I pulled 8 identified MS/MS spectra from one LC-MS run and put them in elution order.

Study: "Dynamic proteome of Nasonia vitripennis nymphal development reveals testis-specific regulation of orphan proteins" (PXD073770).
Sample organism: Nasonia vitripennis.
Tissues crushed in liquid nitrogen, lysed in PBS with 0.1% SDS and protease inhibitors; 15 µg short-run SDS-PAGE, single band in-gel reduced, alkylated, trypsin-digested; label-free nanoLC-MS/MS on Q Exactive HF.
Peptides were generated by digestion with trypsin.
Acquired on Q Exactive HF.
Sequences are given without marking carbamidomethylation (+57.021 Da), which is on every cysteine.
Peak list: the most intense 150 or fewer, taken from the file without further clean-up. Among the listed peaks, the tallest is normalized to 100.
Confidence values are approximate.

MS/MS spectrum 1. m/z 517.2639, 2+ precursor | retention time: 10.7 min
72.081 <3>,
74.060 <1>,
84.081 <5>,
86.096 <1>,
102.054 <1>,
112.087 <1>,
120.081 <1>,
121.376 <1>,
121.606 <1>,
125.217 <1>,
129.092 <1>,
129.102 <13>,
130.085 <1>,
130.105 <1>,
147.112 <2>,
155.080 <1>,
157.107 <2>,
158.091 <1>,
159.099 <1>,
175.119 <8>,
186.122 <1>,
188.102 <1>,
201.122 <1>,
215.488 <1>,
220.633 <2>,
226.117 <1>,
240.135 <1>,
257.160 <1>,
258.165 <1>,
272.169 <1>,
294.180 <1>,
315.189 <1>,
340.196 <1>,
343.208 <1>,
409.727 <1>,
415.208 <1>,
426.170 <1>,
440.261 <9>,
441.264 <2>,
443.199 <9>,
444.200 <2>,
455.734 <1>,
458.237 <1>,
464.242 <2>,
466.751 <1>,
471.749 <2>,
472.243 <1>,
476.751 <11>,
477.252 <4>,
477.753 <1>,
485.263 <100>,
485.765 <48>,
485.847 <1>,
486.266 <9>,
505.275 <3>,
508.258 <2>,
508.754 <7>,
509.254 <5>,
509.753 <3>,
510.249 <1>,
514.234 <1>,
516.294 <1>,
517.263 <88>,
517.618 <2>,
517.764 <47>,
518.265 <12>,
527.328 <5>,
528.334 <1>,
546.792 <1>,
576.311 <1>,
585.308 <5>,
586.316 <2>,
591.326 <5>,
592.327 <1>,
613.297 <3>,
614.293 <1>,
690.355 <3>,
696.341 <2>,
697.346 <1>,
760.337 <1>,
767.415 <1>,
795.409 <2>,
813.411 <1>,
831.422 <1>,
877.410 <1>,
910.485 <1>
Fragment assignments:
175.119  y1
591.326  y5
877.410  y8
443.199  b4
514.234  b5
613.297  b6
760.337  b7
157.107  y1-H2O
158.091  y1-NH3
257.160  y2-NH3
527.328  y5-CH4SO
426.170  b4-NH3
696.341  b7-CH4SO
795.409  b8-CH4SO
415.208  a4
585.308  a6
485.263  precursor-CH4SO++
508.258  precursor-H2O++
508.754  precursor-NH3++
517.263  precursor++
72.081  imm. V
112.087  imm. R-NH3
444.200  b4 M+1
485.765  precursor-CH4SO++ M+1
486.266  precursor-CH4SO++ M+2
509.254  precursor-NH3++ M+1
509.753  precursor-NH3++ M+2
517.764  precursor++ M+1
518.265  precursor++ M+2
528.334  y5-CH4SO M+1
586.316  a6 M+1
592.327  y5 M+1
697.346  b7-CH4SO M+1
Best match: RGNDAVM(ox)VR
Reliability: good
Taxon: Nasonia vitripennis; Residues whose order the peaks leave open: G2-D4

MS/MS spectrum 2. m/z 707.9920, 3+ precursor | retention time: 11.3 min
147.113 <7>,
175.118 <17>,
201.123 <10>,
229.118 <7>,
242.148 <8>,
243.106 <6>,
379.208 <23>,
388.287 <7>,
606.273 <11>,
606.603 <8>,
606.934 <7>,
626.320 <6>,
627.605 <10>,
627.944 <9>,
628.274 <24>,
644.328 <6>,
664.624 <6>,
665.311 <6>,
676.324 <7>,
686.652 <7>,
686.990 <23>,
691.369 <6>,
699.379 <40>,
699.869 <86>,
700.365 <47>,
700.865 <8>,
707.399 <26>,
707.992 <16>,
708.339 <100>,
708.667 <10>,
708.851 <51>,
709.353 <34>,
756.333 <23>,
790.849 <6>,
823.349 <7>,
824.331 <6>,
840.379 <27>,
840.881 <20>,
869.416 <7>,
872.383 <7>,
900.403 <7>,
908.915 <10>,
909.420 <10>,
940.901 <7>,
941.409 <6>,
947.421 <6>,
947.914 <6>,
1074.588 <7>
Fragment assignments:
175.118  y1
628.274  y5
756.333  y6
869.416  y7
872.383  y14++
940.901  y15++
627.605  y15+++
242.148  b2
379.208  b3
900.403  b7
840.379  y14-CH4SO++
686.652  precursor-CH4SO+++
627.944  y15+++ M+1
840.881  y14-CH4SO++ M+1
941.409  y15++ M+1
Best match: LQHVM(ox)QM(ox)ESHIQNHSDR
Reliability: good
Residues whose order the peaks leave open: L1-Q2, V4-M7, E8-H10, N13-D16

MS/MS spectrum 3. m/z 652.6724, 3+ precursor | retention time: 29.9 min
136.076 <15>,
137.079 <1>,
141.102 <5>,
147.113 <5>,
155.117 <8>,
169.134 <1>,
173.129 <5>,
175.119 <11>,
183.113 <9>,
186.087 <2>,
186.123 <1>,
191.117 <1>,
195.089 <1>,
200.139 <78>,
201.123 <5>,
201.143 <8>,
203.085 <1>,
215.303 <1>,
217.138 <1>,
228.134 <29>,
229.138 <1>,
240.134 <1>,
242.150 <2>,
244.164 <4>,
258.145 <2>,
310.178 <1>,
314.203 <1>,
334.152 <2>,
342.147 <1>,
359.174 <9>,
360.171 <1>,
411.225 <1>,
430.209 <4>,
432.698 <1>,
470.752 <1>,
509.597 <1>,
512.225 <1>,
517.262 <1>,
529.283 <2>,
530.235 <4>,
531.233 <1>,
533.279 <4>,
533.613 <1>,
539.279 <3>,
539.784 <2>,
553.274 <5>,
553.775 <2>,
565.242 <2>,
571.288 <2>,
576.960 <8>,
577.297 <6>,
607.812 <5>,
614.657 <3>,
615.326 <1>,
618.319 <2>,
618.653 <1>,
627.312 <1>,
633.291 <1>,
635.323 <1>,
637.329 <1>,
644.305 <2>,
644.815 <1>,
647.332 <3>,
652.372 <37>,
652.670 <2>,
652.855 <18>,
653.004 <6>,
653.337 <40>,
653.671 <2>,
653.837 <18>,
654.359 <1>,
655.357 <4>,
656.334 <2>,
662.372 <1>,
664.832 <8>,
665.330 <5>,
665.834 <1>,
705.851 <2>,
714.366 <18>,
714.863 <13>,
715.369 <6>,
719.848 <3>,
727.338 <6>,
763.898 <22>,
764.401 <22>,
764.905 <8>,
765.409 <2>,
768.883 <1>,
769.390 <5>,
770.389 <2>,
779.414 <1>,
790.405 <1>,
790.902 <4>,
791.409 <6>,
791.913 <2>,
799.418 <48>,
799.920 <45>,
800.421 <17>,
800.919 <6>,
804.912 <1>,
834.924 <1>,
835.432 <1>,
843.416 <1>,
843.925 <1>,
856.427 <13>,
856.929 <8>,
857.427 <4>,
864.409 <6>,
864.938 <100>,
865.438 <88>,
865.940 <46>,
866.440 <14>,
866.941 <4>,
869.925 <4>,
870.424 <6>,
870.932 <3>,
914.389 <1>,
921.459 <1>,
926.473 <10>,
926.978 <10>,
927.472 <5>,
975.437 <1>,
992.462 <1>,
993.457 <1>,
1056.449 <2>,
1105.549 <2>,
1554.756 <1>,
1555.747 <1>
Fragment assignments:
175.119  y1
655.357  y5
470.752  y7++
539.279  y8++
607.812  y9++
664.832  y10++
714.366  y11++
763.898  y12++
799.418  y13++
533.279  y13+++
864.938  y14++
576.960  y14+++
614.657  y15+++
228.134  b2
359.174  b3
430.209  b4
529.283  b5
705.851  y11-NH3++
790.405  y13-H2O++
790.902  y13-NH3++
856.427  y14-NH3++
342.147  b3-NH3
200.139  a2
652.670  precursor+++
203.085  MA internal
201.143  a2 M+1
229.138  b2 M+1
533.613  y13+++ M+1
539.784  y8++ M+1
577.297  y14+++ M+1
665.330  y10++ M+1
665.834  y10++ M+2
714.863  y11++ M+1
715.369  y11++ M+2
764.401  y12++ M+1
764.905  y12++ M+2
765.409  y12++ M+3
791.409  y13-NH3++ M+1
791.913  y13-NH3++ M+2
799.920  y13++ M+1
800.421  y13++ M+2
800.919  y13++ M+3
856.929  y14-NH3++ M+1
857.427  y14-NH3++ M+2
865.438  y14++ M+1
865.940  y14++ M+2
866.440  y14++ M+3
Best match: NIMAVVNHHREHLTER
Reliability: firm
Taxon: Nasonia vitripennis; Residues whose order the peaks leave open: R10-E11, H12-E15

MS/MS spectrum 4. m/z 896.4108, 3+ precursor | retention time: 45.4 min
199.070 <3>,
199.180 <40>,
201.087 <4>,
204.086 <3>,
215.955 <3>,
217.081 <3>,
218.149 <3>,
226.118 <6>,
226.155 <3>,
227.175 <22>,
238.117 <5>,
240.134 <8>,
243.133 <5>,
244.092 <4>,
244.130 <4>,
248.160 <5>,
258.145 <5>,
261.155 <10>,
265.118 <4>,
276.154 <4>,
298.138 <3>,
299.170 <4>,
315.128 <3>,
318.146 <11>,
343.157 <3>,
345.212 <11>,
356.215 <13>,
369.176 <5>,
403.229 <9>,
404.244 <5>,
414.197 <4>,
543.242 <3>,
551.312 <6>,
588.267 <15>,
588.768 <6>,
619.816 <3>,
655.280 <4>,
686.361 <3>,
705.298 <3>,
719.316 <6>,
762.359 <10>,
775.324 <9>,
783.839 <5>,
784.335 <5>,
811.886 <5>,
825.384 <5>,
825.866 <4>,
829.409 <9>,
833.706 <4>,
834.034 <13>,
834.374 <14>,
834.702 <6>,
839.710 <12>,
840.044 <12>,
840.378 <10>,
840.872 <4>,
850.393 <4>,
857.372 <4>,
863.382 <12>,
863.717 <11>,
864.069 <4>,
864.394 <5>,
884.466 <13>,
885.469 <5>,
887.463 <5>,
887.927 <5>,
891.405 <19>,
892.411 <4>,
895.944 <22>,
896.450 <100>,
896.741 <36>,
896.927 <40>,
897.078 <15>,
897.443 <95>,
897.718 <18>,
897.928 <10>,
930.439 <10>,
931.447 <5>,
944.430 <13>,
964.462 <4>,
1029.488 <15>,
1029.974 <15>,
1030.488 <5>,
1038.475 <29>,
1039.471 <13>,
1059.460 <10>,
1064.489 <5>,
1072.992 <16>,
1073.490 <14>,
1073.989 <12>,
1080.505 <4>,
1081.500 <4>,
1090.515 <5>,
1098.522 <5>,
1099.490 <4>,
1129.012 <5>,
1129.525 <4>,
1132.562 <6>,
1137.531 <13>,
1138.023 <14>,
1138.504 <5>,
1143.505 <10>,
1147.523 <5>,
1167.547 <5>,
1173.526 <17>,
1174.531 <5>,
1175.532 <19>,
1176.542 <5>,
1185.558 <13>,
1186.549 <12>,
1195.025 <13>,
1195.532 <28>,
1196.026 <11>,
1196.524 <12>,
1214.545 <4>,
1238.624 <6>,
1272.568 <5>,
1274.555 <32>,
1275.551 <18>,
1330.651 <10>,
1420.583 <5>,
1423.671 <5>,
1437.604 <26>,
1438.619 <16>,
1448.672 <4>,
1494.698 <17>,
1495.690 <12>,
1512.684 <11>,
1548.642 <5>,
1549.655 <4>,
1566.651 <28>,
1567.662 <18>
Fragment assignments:
261.155  y2
403.229  y4
762.359  y7
891.405  y8
1038.475  y9
1175.532  y10
588.267  y10++
1029.488  y19++
1072.992  y20++
1137.531  y21++
1195.025  y22++
839.710  y23+++
863.382  y24+++
299.170  b3
414.197  b4
543.242  b5
1512.684  b15
825.384  b16++
244.130  y2-NH3
1064.489  y20-NH3++
1129.012  y21-NH3++
1494.698  b15-H2O
315.128  AQD internal
588.768  y10++ M+1
840.044  y23+++ M+1
840.378  y23+++ M+2
863.717  y24+++ M+1
892.411  y8 M+1
1039.471  y9 M+1
1073.490  y20++ M+1
1073.989  y20++ M+2
1138.023  y21++ M+1
1176.542  y10 M+1
1195.532  y22++ M+1
1196.026  y22++ M+2
1196.524  y22++ M+3
1495.690  b15-H2O M+1
Best match: VAQDESGSSKGYGFVHFETEEAANK
Reliability: good
Taxon: Nasonia vitripennis; Residues whose order the peaks leave open: G7-V15, T19-E21, N24-K25

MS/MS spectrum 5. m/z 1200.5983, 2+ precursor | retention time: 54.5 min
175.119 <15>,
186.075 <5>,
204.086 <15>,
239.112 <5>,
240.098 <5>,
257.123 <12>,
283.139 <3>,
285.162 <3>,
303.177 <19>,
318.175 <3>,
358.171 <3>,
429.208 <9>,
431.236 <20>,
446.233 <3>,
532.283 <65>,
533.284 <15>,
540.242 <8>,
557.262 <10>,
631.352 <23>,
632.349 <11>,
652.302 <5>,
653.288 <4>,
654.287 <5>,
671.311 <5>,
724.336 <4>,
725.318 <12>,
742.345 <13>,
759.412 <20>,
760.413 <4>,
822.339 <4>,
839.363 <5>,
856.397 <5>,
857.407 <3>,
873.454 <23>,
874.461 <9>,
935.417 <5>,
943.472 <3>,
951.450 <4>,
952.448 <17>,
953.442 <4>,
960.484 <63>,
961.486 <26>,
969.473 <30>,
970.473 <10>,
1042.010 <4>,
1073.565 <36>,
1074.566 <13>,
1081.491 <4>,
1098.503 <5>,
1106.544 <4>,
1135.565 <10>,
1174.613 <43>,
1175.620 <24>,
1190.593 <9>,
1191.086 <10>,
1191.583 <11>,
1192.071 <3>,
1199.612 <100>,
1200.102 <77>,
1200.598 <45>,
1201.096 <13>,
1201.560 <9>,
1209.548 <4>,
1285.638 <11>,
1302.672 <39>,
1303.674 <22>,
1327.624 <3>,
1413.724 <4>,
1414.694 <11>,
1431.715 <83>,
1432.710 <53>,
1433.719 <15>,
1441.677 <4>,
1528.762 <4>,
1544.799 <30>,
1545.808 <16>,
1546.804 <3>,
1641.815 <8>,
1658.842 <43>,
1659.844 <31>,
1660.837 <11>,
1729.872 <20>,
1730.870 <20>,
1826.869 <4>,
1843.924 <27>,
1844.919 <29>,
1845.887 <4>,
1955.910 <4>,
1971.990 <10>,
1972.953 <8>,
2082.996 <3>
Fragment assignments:
175.119  y1
303.177  y2
431.236  y3
532.283  y4
631.352  y5
759.412  y6
873.454  y7
960.484  y8
1073.565  y9
1174.613  y10
1302.672  y11
1431.715  y12
1544.799  y13
1658.842  y14
1729.872  y15
1843.924  y16
1971.990  y17
429.208  b4
557.262  b5
671.311  b6
742.345  b7
856.397  b8
969.473  b9
1098.503  b10
1327.624  b12
1285.638  y11-NH3
1414.694  y12-NH3
1641.815  y14-NH3
2082.996  y18-NH3
1042.010  y18-NH3++
283.139  b3-H2O
540.242  b5-NH3
654.287  b6-NH3
724.336  b7-H2O
725.318  b7-NH3
839.363  b8-NH3
952.448  b9-NH3
1081.491  b10-NH3
1209.548  b11-NH3
1200.598  precursor++
257.123  QQ internal
358.171  TQQ internal
533.284  y4 M+1
632.349  y5 M+1
760.413  y6 M+1
857.407  b8 M+1
874.461  y7 M+1
961.486  y8 M+1
970.473  b9 M+1
1074.566  y9 M+1
1175.620  y10 M+1
1201.096  precursor++ M+1
1303.674  y11 M+1
1432.710  y12 M+1
1433.719  y12 M+2
1545.808  y13 M+1
1546.804  y13 M+2
1659.844  y14 M+1
1660.837  y14 M+2
1730.870  y15 M+1
1844.919  y16 M+1
Best match: ATQQQNANIEQTLSNQVTQQR
Reliability: firm
Taxon: Nasonia vitripennis; Residues whose order the peaks leave open: A1-Q4

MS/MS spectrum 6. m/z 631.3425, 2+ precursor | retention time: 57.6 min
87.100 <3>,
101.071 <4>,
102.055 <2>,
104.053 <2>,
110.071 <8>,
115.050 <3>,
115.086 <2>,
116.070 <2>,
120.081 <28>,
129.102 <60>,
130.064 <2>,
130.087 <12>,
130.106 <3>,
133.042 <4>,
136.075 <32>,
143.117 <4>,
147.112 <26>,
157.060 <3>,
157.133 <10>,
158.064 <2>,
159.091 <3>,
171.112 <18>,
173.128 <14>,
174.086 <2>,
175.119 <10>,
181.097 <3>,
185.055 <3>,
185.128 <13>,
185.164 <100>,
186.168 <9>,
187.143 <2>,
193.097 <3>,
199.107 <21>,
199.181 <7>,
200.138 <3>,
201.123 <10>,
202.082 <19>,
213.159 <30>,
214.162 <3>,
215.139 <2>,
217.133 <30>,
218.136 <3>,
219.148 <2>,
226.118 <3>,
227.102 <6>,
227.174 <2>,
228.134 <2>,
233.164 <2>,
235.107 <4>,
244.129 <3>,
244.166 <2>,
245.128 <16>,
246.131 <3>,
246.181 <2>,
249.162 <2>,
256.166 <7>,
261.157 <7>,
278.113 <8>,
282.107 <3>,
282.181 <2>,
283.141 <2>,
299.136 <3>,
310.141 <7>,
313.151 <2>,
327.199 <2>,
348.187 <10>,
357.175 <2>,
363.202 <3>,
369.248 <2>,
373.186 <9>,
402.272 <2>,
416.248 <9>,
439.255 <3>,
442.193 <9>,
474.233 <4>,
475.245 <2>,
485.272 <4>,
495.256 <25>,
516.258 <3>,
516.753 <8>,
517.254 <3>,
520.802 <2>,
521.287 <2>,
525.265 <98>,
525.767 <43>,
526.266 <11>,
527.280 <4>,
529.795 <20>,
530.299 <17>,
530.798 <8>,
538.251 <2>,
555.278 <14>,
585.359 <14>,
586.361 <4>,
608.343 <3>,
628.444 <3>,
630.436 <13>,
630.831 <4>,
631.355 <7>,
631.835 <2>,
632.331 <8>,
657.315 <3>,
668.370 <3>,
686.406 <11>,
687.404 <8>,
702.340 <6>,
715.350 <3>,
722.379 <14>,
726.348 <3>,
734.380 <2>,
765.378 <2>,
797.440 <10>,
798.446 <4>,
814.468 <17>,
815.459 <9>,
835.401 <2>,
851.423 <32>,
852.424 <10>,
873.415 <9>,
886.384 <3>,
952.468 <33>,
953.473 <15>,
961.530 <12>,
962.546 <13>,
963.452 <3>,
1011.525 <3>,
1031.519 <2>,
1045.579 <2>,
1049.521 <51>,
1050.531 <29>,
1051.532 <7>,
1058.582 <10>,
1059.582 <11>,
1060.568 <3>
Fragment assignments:
147.112  y1
261.157  y2
348.187  y3
495.256  y4
608.343  y5
722.379  y6
851.423  y7
952.468  y8
1049.521  y9
525.265  y9++
213.159  b2
129.102  y1-H2O
130.087  y1-NH3
244.129  y2-NH3
1031.519  y9-H2O
516.258  y9-H2O++
516.753  y9-NH3++
185.164  a2
171.112  PT-CO internal
181.097  PT-H2O internal
199.107  PT internal
200.138  NI-CO internal
228.134  NI internal
235.107  FS internal
357.175  ENI internal
442.193  PTEN internal
555.278  PTENI internal
702.340  PTENIF internal
102.055  imm. E
120.081  imm. F
130.106  y1-H2O M+1
186.168  a2 M+1
214.162  b2 M+1
517.254  y9-NH3++ M+1
525.767  y9++ M+1
526.266  y9++ M+2
852.424  y7 M+1
953.473  y8 M+1
1050.531  y9 M+1
1051.532  y9 M+2
Best match: VIPTENIFSNK
Reliability: firm
Taxon: Nasonia vitripennis; Residues whose order the peaks leave open: V1-I2
Likely also present: SNPFQTPELVK/2 at m/z 630.34, with b2 202.082, y2 246.181, b3 299.136, y5 585.359, y6 686.406, y7 814.468, y8 961.530, y9 1058.582

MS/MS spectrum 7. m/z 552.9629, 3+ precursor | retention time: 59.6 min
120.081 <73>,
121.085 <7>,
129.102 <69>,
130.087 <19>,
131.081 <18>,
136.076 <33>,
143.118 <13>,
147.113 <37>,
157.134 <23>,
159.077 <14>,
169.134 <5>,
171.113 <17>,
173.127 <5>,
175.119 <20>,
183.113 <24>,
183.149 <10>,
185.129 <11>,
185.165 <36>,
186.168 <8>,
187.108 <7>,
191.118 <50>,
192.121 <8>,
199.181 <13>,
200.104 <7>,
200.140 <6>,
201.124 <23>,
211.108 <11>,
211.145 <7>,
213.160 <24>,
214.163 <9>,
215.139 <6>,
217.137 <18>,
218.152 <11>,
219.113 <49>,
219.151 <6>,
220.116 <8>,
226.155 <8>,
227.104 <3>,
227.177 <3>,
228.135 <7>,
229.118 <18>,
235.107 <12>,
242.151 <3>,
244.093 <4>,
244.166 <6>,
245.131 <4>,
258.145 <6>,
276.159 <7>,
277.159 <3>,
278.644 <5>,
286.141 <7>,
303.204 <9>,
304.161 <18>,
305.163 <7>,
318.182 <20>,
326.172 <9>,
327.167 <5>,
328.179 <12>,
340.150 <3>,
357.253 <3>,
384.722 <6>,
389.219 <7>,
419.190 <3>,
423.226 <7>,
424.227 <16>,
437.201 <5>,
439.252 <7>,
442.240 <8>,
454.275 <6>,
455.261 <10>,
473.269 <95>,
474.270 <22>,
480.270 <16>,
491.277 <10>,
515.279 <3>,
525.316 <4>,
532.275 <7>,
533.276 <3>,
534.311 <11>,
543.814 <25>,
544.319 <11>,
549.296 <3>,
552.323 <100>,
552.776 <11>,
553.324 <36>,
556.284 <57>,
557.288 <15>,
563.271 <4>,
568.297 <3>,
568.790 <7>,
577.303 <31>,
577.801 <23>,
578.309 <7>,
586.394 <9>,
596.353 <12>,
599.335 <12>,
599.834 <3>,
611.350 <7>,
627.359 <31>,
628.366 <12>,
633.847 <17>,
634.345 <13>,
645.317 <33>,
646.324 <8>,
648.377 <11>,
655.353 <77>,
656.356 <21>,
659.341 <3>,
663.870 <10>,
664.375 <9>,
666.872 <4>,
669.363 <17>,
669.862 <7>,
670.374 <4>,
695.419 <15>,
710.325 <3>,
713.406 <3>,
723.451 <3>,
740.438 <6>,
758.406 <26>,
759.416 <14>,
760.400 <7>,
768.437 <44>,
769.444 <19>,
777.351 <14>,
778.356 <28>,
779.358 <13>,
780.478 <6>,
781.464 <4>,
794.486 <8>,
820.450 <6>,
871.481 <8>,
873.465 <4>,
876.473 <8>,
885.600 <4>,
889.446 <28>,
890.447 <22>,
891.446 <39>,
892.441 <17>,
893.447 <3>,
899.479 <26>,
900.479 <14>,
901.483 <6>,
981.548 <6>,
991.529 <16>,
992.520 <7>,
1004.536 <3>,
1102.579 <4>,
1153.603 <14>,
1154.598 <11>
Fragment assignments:
147.113  y1
218.152  y2
473.269  y5
645.317  y7
758.406  y8
889.446  y9
442.240  b4
556.284  b5
278.644  b5++
655.353  b6
328.179  b6++
768.437  b7
384.722  b7++
899.479  b8
129.102  y1-H2O
130.087  y1-NH3
200.140  y2-H2O
201.124  y2-NH3
455.261  y5-H2O
228.135  y5-H2O++
286.141  y6-NH3++
424.227  b4-H2O
627.359  a6
740.438  a7
871.481  a8
327.167  PGTA internal
474.270  y5 M+1
557.288  b5 M+1
628.366  a6 M+1
646.324  y7 M+1
656.356  b6 M+1
759.416  y8 M+1
769.444  b7 M+1
890.447  y9 M+1
900.479  b8 M+1
901.483  b8 M+2
Best match: RGDINVLMLGDPGTAK
Reliability: firm
Taxon: Nasonia vitripennis; Residues whose order the peaks leave open: R1-I4, G10-D11, P12-T14
Likely also present: AFVAIGDSNGHIGLGVK/3 at m/z 552.30, with b2 219.113, y3 303.204, b3 318.182, b4 389.219, y6 586.394, y7 723.451, y8 780.478, y10 981.548, y12 1153.603

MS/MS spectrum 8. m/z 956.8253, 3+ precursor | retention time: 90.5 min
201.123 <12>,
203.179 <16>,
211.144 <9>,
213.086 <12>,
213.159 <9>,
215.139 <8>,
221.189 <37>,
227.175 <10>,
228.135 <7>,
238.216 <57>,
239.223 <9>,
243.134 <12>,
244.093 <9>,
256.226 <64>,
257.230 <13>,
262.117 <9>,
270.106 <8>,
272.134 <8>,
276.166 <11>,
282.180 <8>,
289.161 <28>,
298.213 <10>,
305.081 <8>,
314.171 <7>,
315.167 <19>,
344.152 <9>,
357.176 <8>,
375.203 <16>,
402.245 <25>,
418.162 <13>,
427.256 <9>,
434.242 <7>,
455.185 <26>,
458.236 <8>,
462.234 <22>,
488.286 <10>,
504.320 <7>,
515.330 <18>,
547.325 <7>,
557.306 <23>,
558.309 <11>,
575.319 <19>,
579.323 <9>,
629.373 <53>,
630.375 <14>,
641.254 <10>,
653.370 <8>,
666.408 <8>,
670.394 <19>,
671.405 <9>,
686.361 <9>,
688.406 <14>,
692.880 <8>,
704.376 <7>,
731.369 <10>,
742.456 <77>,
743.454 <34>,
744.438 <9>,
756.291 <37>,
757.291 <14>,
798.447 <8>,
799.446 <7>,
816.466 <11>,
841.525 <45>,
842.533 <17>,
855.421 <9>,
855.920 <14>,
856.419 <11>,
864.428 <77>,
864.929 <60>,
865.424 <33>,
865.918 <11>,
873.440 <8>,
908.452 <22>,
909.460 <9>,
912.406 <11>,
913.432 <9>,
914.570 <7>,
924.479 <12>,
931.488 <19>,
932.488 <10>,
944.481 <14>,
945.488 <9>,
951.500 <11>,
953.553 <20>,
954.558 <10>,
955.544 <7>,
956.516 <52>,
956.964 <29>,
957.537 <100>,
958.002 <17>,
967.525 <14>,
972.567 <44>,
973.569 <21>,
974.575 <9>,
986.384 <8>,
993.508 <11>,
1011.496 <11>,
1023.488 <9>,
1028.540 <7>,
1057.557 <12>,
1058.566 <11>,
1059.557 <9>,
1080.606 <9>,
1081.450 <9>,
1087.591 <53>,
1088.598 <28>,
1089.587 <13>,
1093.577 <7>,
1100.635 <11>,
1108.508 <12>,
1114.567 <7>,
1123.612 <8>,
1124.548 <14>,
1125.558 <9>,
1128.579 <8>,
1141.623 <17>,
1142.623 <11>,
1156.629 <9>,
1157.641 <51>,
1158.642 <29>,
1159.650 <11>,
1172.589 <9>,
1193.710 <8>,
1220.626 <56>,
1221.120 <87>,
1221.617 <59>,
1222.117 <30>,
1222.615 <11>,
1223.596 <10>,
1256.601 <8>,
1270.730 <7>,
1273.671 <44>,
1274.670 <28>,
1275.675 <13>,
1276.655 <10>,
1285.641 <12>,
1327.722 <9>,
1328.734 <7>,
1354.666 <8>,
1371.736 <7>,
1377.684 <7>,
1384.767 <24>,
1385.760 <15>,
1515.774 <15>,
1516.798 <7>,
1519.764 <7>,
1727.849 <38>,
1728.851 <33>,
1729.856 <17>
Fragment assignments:
289.161  y2
402.245  y3
515.330  y4
629.373  y5
742.456  y6
841.525  y7
972.567  y8
1087.591  y9
1273.671  y10
1515.774  y13
1727.849  y15
864.428  y15++
201.123  b2
315.167  b3
462.234  b4
575.319  b5
688.406  b6
816.466  b7
931.488  b8
1028.540  b9
1141.623  b10
272.134  y2-NH3
855.421  y15-H2O++
855.920  y15-NH3++
557.306  b5-H2O
670.394  b6-H2O
798.447  b7-H2O
1123.612  b10-H2O
434.242  a4
547.325  a5
211.144  PI internal
213.086  DP internal
213.159  VL internal
227.175  LL internal
228.135  LN internal
244.093  QD internal
262.117  NF internal
270.106  PDG internal
357.176  LQD internal
375.203  NFL internal
455.185  PDGGQ internal
488.286  NFLL internal
558.309  b5-H2O M+1
630.375  y5 M+1
743.454  y6 M+1
799.446  b7-H2O M+1
842.533  y7 M+1
856.419  y15-NH3++ M+1
864.929  y15++ M+1
865.424  y15++ M+2
865.918  y15++ M+3
932.488  b8 M+1
973.569  y8 M+1
974.575  y8 M+2
1088.598  y9 M+1
1142.623  b10 M+1
1274.670  y10 M+1
1275.675  y10 M+2
1728.851  y15 M+1
1729.856  y15 M+2
Best match: TVNFLLQDPIPDGGQWDMVLNLINR
Reliability: firm
Taxon: Nasonia vitripennis; Residues whose order the peaks leave open: T1-V2, P11-D12, G13-Q15, N24-R25